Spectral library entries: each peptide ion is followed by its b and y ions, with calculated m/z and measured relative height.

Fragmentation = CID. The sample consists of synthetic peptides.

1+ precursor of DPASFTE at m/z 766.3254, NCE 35
#1 249.108 [40] (y2)
#2 284.124 [80] (b3)
#3 371.156 [190] (b4)
#4 396.177 [40] (y3)
#5 483.209 [70] (y4)
#6 518.225 [310] (b5)
#7 554.246 [30] (y5)
#8 619.272 [1000] (b6)
#9 651.298 [40] (y6)

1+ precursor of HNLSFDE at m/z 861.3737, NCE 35
#1 252.109 [210] (b2)
#2 263.087 [20] (y2)
#3 365.193 [370] (b3)
#4 410.156 [50] (y3)
#5 452.225 [190] (b4)
#6 497.188 [70] (y4)
#7 599.294 [320] (b5)
#8 610.272 [130] (y5)
#9 714.321 [1000] (b6)
#10 724.315 [230] (y6)

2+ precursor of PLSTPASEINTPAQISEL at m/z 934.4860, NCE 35
#1 298.176 [20] (b3)
#2 348.177 [40] (y3)
#3 399.224 [40] (b4)
#4 461.261 [50] (y4)
#5 567.314 [30] (b6)
#6 589.319 [30] (y5)
#7 654.346 [20] (b7)
#8 660.356 [20] (y6)
#9 757.409 [1000] (y7)
#10 783.388 [150] (b8)
#11 858.457 [280] (y8)
#12 896.472 [280] (b9)
#13 972.500 [200] (y9)
#14 1010.515 [210] (b10)
#15 1085.584 [130] (y10)
#16 1111.563 [690] (b11)
#17 1214.626 [20] (y11)
#18 1279.653 [50] (b13)
#19 1301.658 [40] (y12)
#20 1407.711 [60] (b14)
#21 1469.748 [50] (y14)
#22 1520.796 [80] (b15)
#23 1607.828 [10] (b16)

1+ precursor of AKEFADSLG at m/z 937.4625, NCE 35
#1 329.182 [20] (b3)
#2 391.182 [10] (y4)
#3 476.250 [30] (b4)
#4 547.287 [70] (b5)
#5 609.288 [50] (y6)
#6 662.314 [270] (b6)
#7 738.330 [10] (y7)
#8 749.346 [160] (b7)
#9 862.430 [1000] (b8)

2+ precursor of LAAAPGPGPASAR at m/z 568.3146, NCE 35
#1 185.128 [50] (b2)
#2 256.166 [140] (b3)
#3 327.203 [190] (b4)
#4 328.180 [60] (y7^2)
#5 405.217 [620] (y9^2)
#6 424.255 [20] (b5)
#7 440.735 [140] (y10^2)
#8 476.254 [50] (y11^2)
#9 481.277 [40] (b6)
#10 501.278 [20] (y5)
#11 511.773 [20] (y12^2)
#12 558.299 [50] (y6)
#13 655.352 [80] (y7)
#14 712.374 [50] (y8)
#15 809.426 [1000] (y9)
#16 880.464 [30] (y10)
#17 890.473 [10] (b11)
#18 951.501 [20] (y11)

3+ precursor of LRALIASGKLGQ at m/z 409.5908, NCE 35
#1 270.192 [552] (b2)
#2 284.202 [172] (b5^2)
#3 295.169 [552] (y6^2)
#4 319.721 [483] (b6^2)
#5 330.687 [483] (y7^2)
#6 341.230 [34] (b3)
#7 363.237 [310] (b7^2)
#8 387.229 [103] (y8^2)
#9 391.748 [414] (b8^2)
#10 445.277 [34] (y4)
#11 454.314 [379] (b4)
#12 455.795 [69] (b9^2)
#13 502.298 [414] (y5)
#14 512.337 [69] (b10^2)
#15 540.848 [1000] (b11^2)
#16 557.341 [69] (y11^2)
#17 567.398 [621] (b5)
#18 589.330 [517] (y6)
#19 638.435 [241] (b6)
#20 660.367 [138] (y7)

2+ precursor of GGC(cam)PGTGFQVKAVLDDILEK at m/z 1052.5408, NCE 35
#1 389.239 [70] (y3)
#2 429.155 [10] (b5)
#3 502.324 [130] (y4)
#4 530.203 [40] (b6)
#5 587.224 [10] (b7)
#6 617.350 [210] (y5)
#7 621.869 [10] (y11^2)
#8 686.856 [10] (b14^2)
#9 732.377 [90] (y6)
#10 734.293 [30] (b8)
#11 744.369 [20] (b15^2)
#12 787.943 [40] (y14^2)
#13 801.883 [30] (b16^2)
#14 838.467 [50] (y15^2)
#15 845.461 [200] (y7)
#16 858.425 [40] (b17^2)
#17 862.351 [40] (b9)
#18 866.978 [40] (y16^2)
#19 914.967 [20] (b18^2)
#20 915.504 [1000] (y17^2)
#21 944.530 [190] (y8)
#22 961.420 [110] (b10)
#23 979.488 [50] (b19^2)
#24 995.519 [120] (y18^2)
#25 1015.567 [200] (y9)
#26 1089.515 [30] (b11)
#27 1143.662 [210] (y10)
#28 1160.552 [70] (b12)
#29 1242.730 [120] (y11)
#30 1259.620 [130] (b13)
#31 1370.789 [70] (y12)
#32 1372.704 [100] (b14)
#33 1487.731 [160] (b15)
#34 1517.857 [40] (y13)
#35 1574.879 [80] (y14)
#36 1602.758 [130] (b16)
#37 1675.927 [20] (y15)
#38 1715.842 [70] (b17)
#39 1732.948 [10] (y16)
#40 1828.926 [50] (b18)
#41 1830.001 [90] (y17)
#42 1957.969 [10] (b19)

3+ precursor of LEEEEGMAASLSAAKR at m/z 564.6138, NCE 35
#1 243.134 [70] (b2)
#2 372.177 [10] (b3)
#3 437.759 [20] (y9^2)
#4 501.219 [10] (b4)
#5 532.320 [90] (y5)
#6 596.311 [80] (y12^2)
#7 660.832 [140] (y13^2)
#8 725.354 [1000] (y14^2)
#9 789.875 [140] (y15^2)

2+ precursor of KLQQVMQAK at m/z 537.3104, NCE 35
#1 218.150 [200] (y2)
#2 239.128 [20] (y4^2)
#3 242.186 [190] (b2)
#4 299.190 [10] (b5^2)
#5 346.208 [140] (y3)
#6 352.692 [150] (y6^2)
#7 364.710 [50] (b6^2)
#8 370.245 [130] (b3)
#9 416.721 [40] (y7^2)
#10 428.739 [40] (b7^2)
#11 464.258 [130] (b8^2)
#12 473.263 [130] (y8^2)
#13 477.249 [570] (y4)
#14 498.303 [50] (b4)
#15 576.317 [320] (y5)
#16 597.372 [260] (b5)
#17 704.376 [530] (y6)
#18 728.412 [280] (b6)
#19 832.435 [860] (y7)
#20 856.471 [280] (b7)
#21 927.508 [410] (b8)
#22 945.519 [1000] (y8)

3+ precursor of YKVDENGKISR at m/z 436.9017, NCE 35
#1 175.119 [28] (y1)
#2 262.151 [28] (y2)
#3 280.679 [14] (y5^2)
#4 292.166 [70] (b2)
#5 337.701 [70] (y6^2)
#6 375.235 [56] (y3)
#7 391.234 [28] (b3)
#8 402.222 [99] (y7^2)
#9 403.688 [14] (b7^2)
#10 459.736 [183] (y8^2)
#11 503.330 [42] (y4)
#12 506.261 [42] (b4)
#13 509.270 [1000] (y9^2)
#14 524.277 [28] (b9^2)
#15 560.352 [28] (y5)
#16 573.317 [113] (y10^2)

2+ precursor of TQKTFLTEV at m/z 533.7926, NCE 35
#1 230.114 [240] (b2)
#2 247.129 [80] (y2)
#3 348.177 [180] (y3)
#4 358.208 [80] (b3)
#5 410.732 [60] (b7^2)
#6 459.256 [70] (b4)
#7 461.261 [260] (y4)
#8 475.253 [1000] (b8^2)
#9 483.269 [30] (y8^2)
#10 606.325 [80] (b5)
#11 608.329 [40] (y5)
#12 709.377 [80] (y6)
#13 719.409 [350] (b6)
#14 820.456 [320] (b7)
#15 837.472 [520] (y7)
#16 949.499 [130] (b8)